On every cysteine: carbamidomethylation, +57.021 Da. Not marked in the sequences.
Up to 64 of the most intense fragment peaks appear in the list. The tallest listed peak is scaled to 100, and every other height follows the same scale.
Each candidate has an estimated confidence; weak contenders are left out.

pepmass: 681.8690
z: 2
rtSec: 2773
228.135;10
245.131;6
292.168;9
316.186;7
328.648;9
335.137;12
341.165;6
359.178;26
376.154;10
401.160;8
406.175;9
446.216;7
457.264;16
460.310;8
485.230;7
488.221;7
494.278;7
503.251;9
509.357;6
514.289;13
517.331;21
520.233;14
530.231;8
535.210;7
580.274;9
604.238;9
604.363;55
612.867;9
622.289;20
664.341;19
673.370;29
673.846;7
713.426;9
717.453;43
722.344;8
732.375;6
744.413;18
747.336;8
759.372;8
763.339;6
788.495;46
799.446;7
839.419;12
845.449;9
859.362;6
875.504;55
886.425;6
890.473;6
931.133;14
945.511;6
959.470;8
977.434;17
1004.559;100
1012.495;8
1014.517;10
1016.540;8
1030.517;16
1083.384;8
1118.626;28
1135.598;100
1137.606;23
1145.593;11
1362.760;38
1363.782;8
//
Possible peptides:
1) NLMESALSGSILK (99%)
Calculated monoisotopic mass: 1361.7225 Da; Precursor mass error: +0.7 ppm; Share of listed intensity explained: 47%; Observed mass: 1361.723 Da; Termini: one end was not made by the enzyme; Order not shown by the fragments: N1-L2, S10-K13
Annotation:
y4	460.310
y5	517.331
y6	604.363
y7	717.453
y8	788.495
y9	875.504
y10	1004.559
y11	1135.598
b2	228.135
b3	359.178
b4	488.221
b7	759.372
y10-NH3²⁺	494.278
b3-H2O	341.165
internal LM	245.131

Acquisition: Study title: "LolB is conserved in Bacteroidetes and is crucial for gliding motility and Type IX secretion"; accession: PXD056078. Taxonomy: Flavobacterium johnsoniae. Proteolysis: trypsin. Spectrometer: timsTOF Pro.